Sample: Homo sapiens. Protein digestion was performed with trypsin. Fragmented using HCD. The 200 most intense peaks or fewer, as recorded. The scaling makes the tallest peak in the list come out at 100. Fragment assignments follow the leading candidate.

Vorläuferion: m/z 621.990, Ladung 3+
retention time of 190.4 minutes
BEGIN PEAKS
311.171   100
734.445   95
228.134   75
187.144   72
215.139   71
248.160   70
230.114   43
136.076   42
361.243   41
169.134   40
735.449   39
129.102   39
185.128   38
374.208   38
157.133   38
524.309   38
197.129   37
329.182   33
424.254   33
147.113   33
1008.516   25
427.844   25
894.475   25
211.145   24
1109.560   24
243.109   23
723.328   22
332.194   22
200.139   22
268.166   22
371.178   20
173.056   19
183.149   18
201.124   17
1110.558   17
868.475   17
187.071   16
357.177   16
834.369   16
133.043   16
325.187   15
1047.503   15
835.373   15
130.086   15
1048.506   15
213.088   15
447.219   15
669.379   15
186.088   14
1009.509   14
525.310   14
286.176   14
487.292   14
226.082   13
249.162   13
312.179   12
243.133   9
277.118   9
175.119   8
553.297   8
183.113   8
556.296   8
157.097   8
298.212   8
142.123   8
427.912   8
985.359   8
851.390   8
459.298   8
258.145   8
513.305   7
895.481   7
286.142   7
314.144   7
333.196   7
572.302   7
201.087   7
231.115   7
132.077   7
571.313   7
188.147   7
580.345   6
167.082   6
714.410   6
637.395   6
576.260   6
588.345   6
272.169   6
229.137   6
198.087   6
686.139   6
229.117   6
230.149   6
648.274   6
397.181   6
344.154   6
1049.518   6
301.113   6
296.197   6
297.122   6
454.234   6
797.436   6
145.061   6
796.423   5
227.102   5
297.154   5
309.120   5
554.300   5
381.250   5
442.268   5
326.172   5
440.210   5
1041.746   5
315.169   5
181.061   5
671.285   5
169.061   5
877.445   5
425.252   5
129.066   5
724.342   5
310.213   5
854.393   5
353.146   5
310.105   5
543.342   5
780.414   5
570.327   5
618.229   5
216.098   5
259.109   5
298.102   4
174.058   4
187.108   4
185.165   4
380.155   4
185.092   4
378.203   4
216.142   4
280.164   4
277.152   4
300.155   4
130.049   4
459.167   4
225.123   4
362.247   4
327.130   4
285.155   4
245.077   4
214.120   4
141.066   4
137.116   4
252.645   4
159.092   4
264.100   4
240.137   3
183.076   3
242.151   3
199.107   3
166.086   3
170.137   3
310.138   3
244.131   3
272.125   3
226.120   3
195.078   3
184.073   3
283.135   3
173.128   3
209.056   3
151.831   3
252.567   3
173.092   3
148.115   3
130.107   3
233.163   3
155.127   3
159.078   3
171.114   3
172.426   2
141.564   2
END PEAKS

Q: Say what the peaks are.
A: y1+ +K = 147.11, y2+ +T = 248.16, y3+ +I = 361.24, y4+ +Y = 524.31, y5+ +L = 637.40, y6+ +P = 734.45, y7+ +C[Carbamidomethyl] = 894.48, y8+ +N = 1008.52, y9+ +T = 1109.56, b2+ +[Carbamyl]-AI = 228.13, b3+ +T = 329.18, b4+ +I = 442.27, b5+ +A = 513.31, y1-H2O+ = 129.10, y1-NH3+ = 130.09, y2-H2O+ = 230.15, y7-NH3+ = 877.45, b3-H2O+ = 311.17, b4-H2O+ = 424.25, a2+ = 200.14, int(TIA-H2O) = 268.17, int(TIA) = 286.18, int(ANQ) = 314.14, int(NQT) = 344.15, int(PLY) = 374.21, int(YIT) = 378.20, int(PLYI) = 487.29, immonium C(cam) = 133.04, immonium Y = 136.08, y1-H2O+ M+1 = 130.11, y1+ M+1 = 148.12, b2+ M+1 = 229.14, y2+ M+1 = 249.16, y3+ M+1 = 362.25, y4+ M+1 = 525.31, y6+ M+1 = 735.45, y7+ M+1 = 895.48, y9+ M+1 = 1110.56

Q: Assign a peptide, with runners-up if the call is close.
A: [Carbamyl]-AITIANQTNC[Carbamidomethyl]PLYITK
Probability correct: 99%